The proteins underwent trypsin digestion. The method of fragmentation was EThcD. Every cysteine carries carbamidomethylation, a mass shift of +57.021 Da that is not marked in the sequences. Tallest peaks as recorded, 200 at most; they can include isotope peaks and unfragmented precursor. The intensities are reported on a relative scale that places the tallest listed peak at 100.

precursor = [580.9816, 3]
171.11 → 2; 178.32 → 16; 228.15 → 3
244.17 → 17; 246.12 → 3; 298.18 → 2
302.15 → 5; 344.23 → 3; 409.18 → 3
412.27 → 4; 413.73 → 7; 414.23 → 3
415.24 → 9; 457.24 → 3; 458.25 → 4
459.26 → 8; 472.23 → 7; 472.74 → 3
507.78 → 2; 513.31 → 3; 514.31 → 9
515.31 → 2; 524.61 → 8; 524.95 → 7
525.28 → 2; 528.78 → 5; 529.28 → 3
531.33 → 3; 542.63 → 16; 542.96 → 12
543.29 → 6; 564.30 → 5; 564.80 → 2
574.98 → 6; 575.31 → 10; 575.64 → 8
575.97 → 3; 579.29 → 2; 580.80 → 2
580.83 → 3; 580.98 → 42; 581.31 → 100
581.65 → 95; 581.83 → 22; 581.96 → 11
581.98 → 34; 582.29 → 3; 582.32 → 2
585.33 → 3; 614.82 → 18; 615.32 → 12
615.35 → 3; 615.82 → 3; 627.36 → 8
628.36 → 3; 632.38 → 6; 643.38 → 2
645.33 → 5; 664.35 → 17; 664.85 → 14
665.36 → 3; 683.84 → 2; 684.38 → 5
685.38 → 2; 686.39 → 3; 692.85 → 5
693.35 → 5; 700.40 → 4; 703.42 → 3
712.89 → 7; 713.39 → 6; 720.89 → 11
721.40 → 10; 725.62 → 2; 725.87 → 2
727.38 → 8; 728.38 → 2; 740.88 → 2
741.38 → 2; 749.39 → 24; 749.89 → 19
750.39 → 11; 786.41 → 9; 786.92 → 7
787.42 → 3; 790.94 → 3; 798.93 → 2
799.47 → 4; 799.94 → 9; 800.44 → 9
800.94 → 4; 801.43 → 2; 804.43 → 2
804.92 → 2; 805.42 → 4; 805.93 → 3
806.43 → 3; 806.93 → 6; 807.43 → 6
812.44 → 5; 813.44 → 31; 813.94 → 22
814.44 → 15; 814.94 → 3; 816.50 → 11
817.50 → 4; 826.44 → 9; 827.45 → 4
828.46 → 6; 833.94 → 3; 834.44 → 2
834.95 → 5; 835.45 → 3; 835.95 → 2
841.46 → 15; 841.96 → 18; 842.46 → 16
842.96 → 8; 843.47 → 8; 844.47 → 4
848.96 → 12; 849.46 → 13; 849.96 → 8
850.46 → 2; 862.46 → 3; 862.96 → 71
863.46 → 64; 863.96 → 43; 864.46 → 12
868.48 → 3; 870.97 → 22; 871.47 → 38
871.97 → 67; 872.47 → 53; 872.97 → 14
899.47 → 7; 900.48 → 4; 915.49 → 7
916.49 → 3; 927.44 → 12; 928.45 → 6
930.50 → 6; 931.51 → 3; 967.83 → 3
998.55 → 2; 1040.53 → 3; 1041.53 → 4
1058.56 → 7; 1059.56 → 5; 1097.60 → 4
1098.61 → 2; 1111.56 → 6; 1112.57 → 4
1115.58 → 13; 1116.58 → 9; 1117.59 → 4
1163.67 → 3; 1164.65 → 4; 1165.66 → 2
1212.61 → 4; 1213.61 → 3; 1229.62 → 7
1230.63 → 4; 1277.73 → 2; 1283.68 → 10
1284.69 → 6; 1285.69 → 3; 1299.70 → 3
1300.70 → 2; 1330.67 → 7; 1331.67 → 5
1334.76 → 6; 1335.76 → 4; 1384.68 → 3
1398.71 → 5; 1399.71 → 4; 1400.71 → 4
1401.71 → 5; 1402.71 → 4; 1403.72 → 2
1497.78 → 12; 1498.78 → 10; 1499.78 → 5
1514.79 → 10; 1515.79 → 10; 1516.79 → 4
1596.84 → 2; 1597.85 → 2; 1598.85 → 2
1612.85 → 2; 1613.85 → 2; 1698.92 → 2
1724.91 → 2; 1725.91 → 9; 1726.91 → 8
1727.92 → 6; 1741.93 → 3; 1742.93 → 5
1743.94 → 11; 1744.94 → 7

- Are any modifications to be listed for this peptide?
  No, none.

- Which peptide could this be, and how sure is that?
  QVVDWVVSQGNTALKP
Certainty: 99%
Alternatives: nothing close

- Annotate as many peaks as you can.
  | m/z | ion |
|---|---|
| 244.17 | y_2 |
| 643.38 | y_6 |
| 700.40 | y_7 |
| 828.46 | y_8 |
| 915.49 | y_9 |
| 458.25 | y_9++ |
| 507.78 | y_10++ |
| 1299.70 | y_12 |
| 228.15 | z_2 |
| 412.27 | z_4 |
| 513.31 | z_5 |
| 627.36 | z_6 |
| 684.38 | z_7 |
| 812.44 | z_8 |
| 899.47 | z_9 |
| 998.55 | z_10 |
| 1097.60 | z_11 |
| 1283.68 | z_12 |
| 1398.71 | z_13 |
| 749.39 | z_14++ |
| 1596.84 | z_15 |
| 798.93 | z_15++ |
| 727.38 | b_6 |
| 826.44 | b_7 |
| 1041.53 | b_9 |
| 1384.68 | b_13 |
| 1497.78 | b_14 |
| 813.44 | b_15++ |
| 344.23 | c_3 |
| 459.26 | c_4 |
| 645.33 | c_5 |
| 930.50 | c_8 |
| 1058.56 | c_9 |
| 1115.58 | c_10 |
| 1229.62 | c_11 |
| 1330.67 | c_12 |
| 1401.71 | c_13 |
| 1514.79 | c_14 |
| 628.36 | z_6+H |
| 900.48 | z_9+H |
| 1098.61 | z_11+H |
| 1284.69 | z_12+H |
| 1399.71 | z_13+H |
| 1498.78 | z_14+H |
| 1597.85 | z_15+H |
| 804.43 | b_15-H2O++ |
| 842.46 | c_7-H |
| 574.98 | prec-H2O+++ |
| 575.31 | prec-NH3+++ |
| 580.98 | prec+++ |
| 870.97 | prec++ |
| 575.64 | prec-NH3+++ isotope |
| 575.97 | prec-NH3+++ 2nd isotope |
| 685.38 | z_7 isotope |
| 728.38 | b_6 isotope |
| 749.89 | z_14++ isotope |
| 750.39 | z_14++ 2nd isotope |
| 804.92 | b_15-H2O++ isotope |
| 805.42 | b_15-H2O++ 2nd isotope |
| 805.93 | b_15-H2O++ 3rd isotope |
| 813.94 | b_15++ isotope |
| 814.44 | b_15++ 2nd isotope |
| 814.94 | b_15++ 3rd isotope |
| 827.45 | b_7 isotope |
| 843.47 | c_7-H isotope |
| 844.47 | c_7-H 2nd isotope |
| 871.47 | prec++ isotope |
| 871.97 | prec++ 2nd isotope |
| 872.47 | prec++ 3rd isotope |
| 916.49 | y_9 isotope |
| 931.51 | c_8 isotope |
| 1059.56 | c_9 isotope |
| 1116.58 | c_10 isotope |
| 1117.59 | c_10 2nd isotope |
| 1230.63 | c_11 isotope |
| 1285.69 | z_12+H isotope |
| 1300.70 | y_12 isotope |
| 1331.67 | c_12 isotope |
| 1400.71 | z_13+H isotope |
| 1402.71 | c_13 isotope |
| 1403.72 | c_13 2nd isotope |
| 1499.78 | z_14+H isotope |
| 1515.79 | c_14 isotope |
| 1516.79 | c_14 2nd isotope |
| 1598.85 | z_15+H isotope |
Probable co-eluting peptide: GLMLVTALNPHIGYDK/3 at m/z 581.32, with b_2 171.11, b_3 302.15, b_4 415.24, b_5 514.31, b_6 615.35, b_7 686.39, b_8 799.47